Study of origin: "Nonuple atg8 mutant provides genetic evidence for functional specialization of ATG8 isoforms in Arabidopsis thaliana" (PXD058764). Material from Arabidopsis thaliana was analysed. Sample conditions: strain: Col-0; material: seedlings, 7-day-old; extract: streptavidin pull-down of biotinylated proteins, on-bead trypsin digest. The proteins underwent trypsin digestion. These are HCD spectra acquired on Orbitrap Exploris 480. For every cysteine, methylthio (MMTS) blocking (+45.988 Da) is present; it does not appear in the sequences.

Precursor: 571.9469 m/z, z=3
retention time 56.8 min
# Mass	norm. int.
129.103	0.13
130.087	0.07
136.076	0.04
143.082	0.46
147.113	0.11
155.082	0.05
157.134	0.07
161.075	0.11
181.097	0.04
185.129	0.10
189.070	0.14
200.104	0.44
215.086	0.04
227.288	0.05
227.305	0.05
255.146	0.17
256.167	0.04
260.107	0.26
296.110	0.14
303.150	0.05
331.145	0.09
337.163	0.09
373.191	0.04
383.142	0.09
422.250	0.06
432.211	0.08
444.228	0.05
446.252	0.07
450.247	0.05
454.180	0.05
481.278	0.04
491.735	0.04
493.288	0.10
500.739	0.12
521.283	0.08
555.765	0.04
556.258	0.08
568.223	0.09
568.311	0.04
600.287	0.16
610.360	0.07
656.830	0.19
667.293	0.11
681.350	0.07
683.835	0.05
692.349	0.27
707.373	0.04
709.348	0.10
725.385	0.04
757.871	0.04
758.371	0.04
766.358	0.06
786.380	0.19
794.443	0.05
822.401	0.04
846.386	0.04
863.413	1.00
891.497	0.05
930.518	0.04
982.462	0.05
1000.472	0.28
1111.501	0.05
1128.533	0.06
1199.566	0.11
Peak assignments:
863.41	y8
143.08	b2
200.10	b3
1000.47	y9
692.35	y13 2+
260.11	int(AGM)
786.38	y15 2+
656.83	y12 2+
600.29	y11 2+
189.07	int(GM)
296.11	y2
129.10	y1-H2O
500.74	y9 2+
1199.57	y11
667.29	y6
147.11	y1
161.08	int(GM-CO)
185.13	int(AL)
331.15	b4
568.22	y5
337.16	int(AQH)
383.14	y3
556.26	y10-NH3 2+
432.21	y8 2+
157.13	int(AL-CO)
130.09	y1-NH3
766.36	y7
1128.53	y10
1111.50	y10-NH3
450.25	int(LAQH)
982.46	y9-H2O
303.15	a4
454.18	y4
683.84	y13-NH3 2+
846.39	y8-NH3
555.77	y10-H2O 2+
758.37	y14 2+ iso1
373.19	int(GMAL)
481.28	int(PVVNA)
757.87	y14 2+
256.17	int(ALA)
491.74	y9-H2O 2+
568.31	int(PVVNAS)
Leading candidate: AAGMALAQHPVVNASCK
Chance of being right: 0.99
Runners-up: none found
Modifications: only the fixed ones
Elemental formula: C71H120N22O21S3
Calculated mass: 1712.8161 Da
Precursor error: +1.6 ppm
Intensity explained: 82%
Bond coverage: 15 of 16
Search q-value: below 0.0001
Observed mass: 1712.819 Da
Order not fixed by the main ion series: none